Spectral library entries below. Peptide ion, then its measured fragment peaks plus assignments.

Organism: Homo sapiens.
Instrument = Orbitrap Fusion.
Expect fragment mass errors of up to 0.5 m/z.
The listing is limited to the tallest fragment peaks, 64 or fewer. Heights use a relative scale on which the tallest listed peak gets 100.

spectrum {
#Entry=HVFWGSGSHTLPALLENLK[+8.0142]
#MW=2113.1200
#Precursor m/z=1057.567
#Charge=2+
# mz,Intensity %,ion
209.15,100,a2
237.14,93,b2
905.50,81,y8
366.20,73,b3-18
1209.49,47,b11
939.67,47,y17(2+)
906.48,44,y8+i
1210.53,39,b11+i
384.22,38,b3
746.02,35,b14(2+)
382.23,32,y3
571.28,30,
511.28,30,y4
487.30,28,
227.13,28,
624.38,26,y5
718.35,26,
1545.72,25,y15+i
340.24,25,
689.56,25,b13(2+)
458.17,25,
973.36,25,
367.15,23,b3-18+i
1544.69,22,y15
1191.51,21,b11-18
924.53,20,
1878.77,20,
1119.61,20,y10
866.62,19,
282.10,19,
940.50,19,
1018.57,19,y9
605.36,19,b11(2+)
268.24,18,y2
553.25,18,b4-17
1096.43,18,b10
867.55,17,
1192.46,17,b11-18+i
1048.84,17,parent-18(2+)
638.36,17,
1730.82,16,y16
1391.62,16,
627.38,16,b5
980.62,16,
700.41,15,
1392.61,15,
572.28,15,
1731.77,15,y16+i
526.25,15,
1097.42,15,b10+i
1120.61,15,y10+i
1211.56,15,
371.15,15,
995.39,15,b9
858.41,15,b8
543.30,14,
524.33,14,
1256.61,14,y11
1049.72,14,
1877.82,14,
164.08,14,
701.34,14,
751.38,13,
930.75,13,
}
Estimated confidence: confident

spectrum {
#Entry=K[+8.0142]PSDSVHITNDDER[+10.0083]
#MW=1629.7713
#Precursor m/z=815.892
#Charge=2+
# mz,Intensity %,ion
314.17,100,y2
759.31,66,y6 or b7
747.99,64,y13(2+)
807.11,63,parent-18(2+)
872.36,58,y7
1009.42,55,y8
1010.37,36,y8+i
137.05,31,
185.07,30,y1
760.36,30,
748.90,29,
1195.53,28,y10
873.34,25,y7+i
234.11,23,b2
807.98,22,
1398.57,21,
622.23,21,b6
798.13,20,
354.96,20,
429.19,20,y3
315.10,19,
692.05,19,
1108.57,18,y9
505.31,17,b5-18 or y8(2+)
1011.32,17,
623.20,17,
1397.49,16,y12
739.73,15,
1317.53,15,b12
736.51,15,
690.47,15,
738.96,15,y13-18(2+)
1495.57,15,
1318.49,14,b12+i
1196.41,13,y10+i
699.46,13,y12(2+)
252.08,13,
737.78,13,
659.22,13,
216.10,13,b2-18
436.16,12,b4
468.13,12,
1109.45,12,y9+i
1494.57,11,y13
1182.53,11,
658.27,11,y5
770.69,10,
1399.50,10,
369.11,9,
624.28,9,
743.33,9,
704.63,9,
780.34,9,
729.92,9,
778.17,9,
741.14,9,
1496.55,9,
299.99,9,
742.13,8,
757.70,8,
798.76,8,
697.37,8,
594.23,8,a6
664.10,8,
}
Estimated confidence: confident

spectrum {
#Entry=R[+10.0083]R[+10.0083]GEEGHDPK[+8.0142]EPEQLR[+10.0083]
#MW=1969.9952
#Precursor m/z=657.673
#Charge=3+
# mz,Intensity %,ion
479.33,100,b8(2+)
1014.52,47,y8
1015.49,24,y8+i
652.24,22,y5
470.26,13,b8-18(2+)
507.96,12,y8(2+)
1016.48,8,
781.40,8,y6
480.33,7,
651.45,7,
957.41,6,b8
939.37,6,b8-18
421.60,5,b7(2+)
653.28,5,
782.42,5,
443.26,5,
407.92,5,
185.11,5,y1
234.04,4,
430.07,4,
363.15,4,
435.36,3,
1013.55,3,
426.23,3,y3
958.35,3,b8+i
430.79,3,
412.56,3,
842.43,3,b7
310.38,3,
434.38,3,
461.20,3,
940.41,2,
398.77,2,
917.46,2,y7
1017.46,2,
324.49,2,
592.77,2,
912.40,2,
996.50,2,
763.34,2,
660.21,2,
687.29,2,
894.34,2,
660.82,2,
654.35,2,
459.43,2,
361.90,2,
471.29,2,
625.25,2,
636.74,2,
595.42,2,
634.33,2,
921.52,2,
1129.57,2,y9
918.39,2,y7+i
646.35,2,
941.27,2,
824.33,1,
859.48,1,
413.59,1,
645.60,1,
662.14,1,
630.30,1,
352.86,1,
}
Estimated confidence: confident

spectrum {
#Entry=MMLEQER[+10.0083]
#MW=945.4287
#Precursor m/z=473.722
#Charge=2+
# mz,Intensity %,ion
684.29,100,y5
187.04,63,
104.09,51,
235.06,44,a2
815.39,38,y6
571.24,35,y4
685.32,31,y5+i
442.18,26,y3
185.09,25,y1
142.08,23,
816.33,17,y6+i
263.05,15,b2
190.10,12,
217.10,12,
137.08,11,
572.22,10,y4+i
171.14,10,
120.08,10,
215.09,9,
553.22,8,y4-18
167.06,8,y1-18
296.17,8,y2-18
424.22,7,y3-18
155.07,7,
683.35,6,
258.10,6,
173.10,6,
240.07,6,
236.09,5,
686.31,5,
407.08,5,
110.12,5,
243.13,5,
747.34,5,
443.17,5,y3+i
718.41,5,
425.19,5,
666.28,5,y5-18
406.18,5,
136.08,5,
188.02,4,
298.16,4,
269.19,4,
101.08,4,
172.10,4,
389.16,4,
175.05,4,
234.19,4,
314.22,4,y2
432.17,4,
278.15,4,
719.38,4,
102.06,4,
233.12,3,
242.07,3,
371.11,3,
245.13,3,b2-18
554.19,3,
201.18,3,
814.52,3,
230.17,3,
648.35,3,
264.01,3,
316.07,3,
}
Estimated confidence: confident

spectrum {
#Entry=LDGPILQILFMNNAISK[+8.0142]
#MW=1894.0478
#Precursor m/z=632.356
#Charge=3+
# mz,Intensity %,ion
932.41,100,y8
785.35,71,y7
242.12,57,y2
654.36,55,y6
355.19,50,y3
933.39,46,y8+i
737.36,45,b7
496.24,43,b5
1045.53,38,y9
183.12,36,
229.07,30,b2
850.53,29,b8
578.27,27,
300.08,26,
431.13,25,
185.07,25,
157.06,23,
738.37,22,b7+i
720.35,22,b7-17
799.46,22,
155.03,20,y1
786.39,19,y7+i
383.21,19,b4
609.28,19,b6
505.42,18,
655.33,18,y6+i
211.14,18,
540.36,18,y5
201.10,18,a2
468.23,18,a5
268.11,17,b3-18
1009.58,17,
1046.47,17,y9+i
426.27,17,y4
934.40,16,
451.27,16,
579.25,16,
497.27,15,b5+i
203.12,15,
851.47,15,b8+i
478.19,15,b5-18
691.38,14,
686.40,14,
365.09,14,b4-18
719.36,14,b7-18
251.07,14,
624.30,14,
622.42,14,
337.15,13,y3-18
360.10,13,
324.20,13,
646.30,12,
610.34,12,
224.10,12,y2-18
544.22,12,
199.16,12,
393.17,11,y7(2+)
674.29,11,
381.21,11,
353.20,11,
912.50,11,
1158.53,11,y10
915.48,11,
692.43,11,
}
Estimated confidence: confident

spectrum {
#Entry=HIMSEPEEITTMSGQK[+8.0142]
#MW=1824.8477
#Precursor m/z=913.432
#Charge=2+
# mz,Intensity %,ion
223.10,100,a2
251.07,61,b2
1228.55,48,y11
1575.67,45,y14
364.18,35,b3-18
1229.56,30,y11+i
1576.63,28,y14+i
598.26,25,b5
760.37,18,y7
659.34,17,y6
1444.58,17,y13
1445.52,15,y13+i
427.18,15,y4
580.25,14,b5-18
558.24,13,y5
224.03,12,
597.31,11,
469.18,11,b4
340.20,10,y3
382.18,10,b3
178.09,10,
858.39,10,
873.38,9,y8
1314.61,9,
356.10,9,
173.07,8,
904.66,8,parent-18(2+)
1002.45,8,y9
1160.47,8,
1161.53,8,
185.05,8,
953.35,8,b8
155.07,7,y1
845.49,7,
835.06,7,
1168.54,7,
1315.67,6,
849.38,6,
868.49,6,
859.19,6,
761.26,6,y7+i
252.02,6,
227.16,6,
1557.66,6,y14-18
570.23,6,a5
226.08,6,
312.12,6,
1689.60,6,y15+i
1227.77,6,
451.05,6,b4-18
840.16,5,
895.56,5,
1688.71,5,y15
783.49,5,
244.06,5,
1241.38,5,
599.24,5,b5+i
616.65,5,
852.38,5,
1003.43,5,y9+i
1193.44,5,
169.08,5,
686.30,5,
759.59,5,
}
Estimated confidence: confident